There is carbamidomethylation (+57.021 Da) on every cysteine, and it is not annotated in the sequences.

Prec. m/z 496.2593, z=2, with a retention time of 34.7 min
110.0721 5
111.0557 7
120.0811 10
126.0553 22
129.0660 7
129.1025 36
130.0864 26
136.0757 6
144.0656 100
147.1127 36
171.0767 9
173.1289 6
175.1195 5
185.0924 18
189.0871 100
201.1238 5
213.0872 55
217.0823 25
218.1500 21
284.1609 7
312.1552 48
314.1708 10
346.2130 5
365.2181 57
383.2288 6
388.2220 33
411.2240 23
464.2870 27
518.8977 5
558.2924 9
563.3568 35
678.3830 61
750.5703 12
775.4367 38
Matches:
1) DTPDVVFAK (confident)
Mods: none; Explained intensity: 77%; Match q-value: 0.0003; Measured neutral mass: 990.504 Da; Residues whose order the peaks leave open: D1-T2
Matched peaks:
m/z 147.1127: y1
m/z 218.1500: y2
m/z 365.2181: y3
m/z 464.2870: y4
m/z 563.3568: y5
m/z 678.3830: y6
m/z 775.4367: y7
m/z 388.2220: y7^2
m/z 217.0823: b2
m/z 129.1025: y1-H2O
m/z 130.0864: y1-NH3
m/z 201.1238: y2-NH3
m/z 189.0871: a2
m/z 185.0924: int. PD-CO
m/z 213.0872: int. PD
m/z 312.1552: int. PDV
m/z 314.1708: int. DVV
m/z 346.2130: int. VVF
m/z 411.2240: int. PDVV
m/z 558.2924: int. PDVVF
m/z 120.0811: Imm-F

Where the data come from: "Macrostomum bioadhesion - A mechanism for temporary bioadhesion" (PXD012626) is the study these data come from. Sample source (organism): Macrostomum lignano. Recorded for this sample: strain: DV1; material: tail tissue; extract: deglycosylated. Protease used: trypsin. Data were collected with HCD fragmentation on Q Exactive.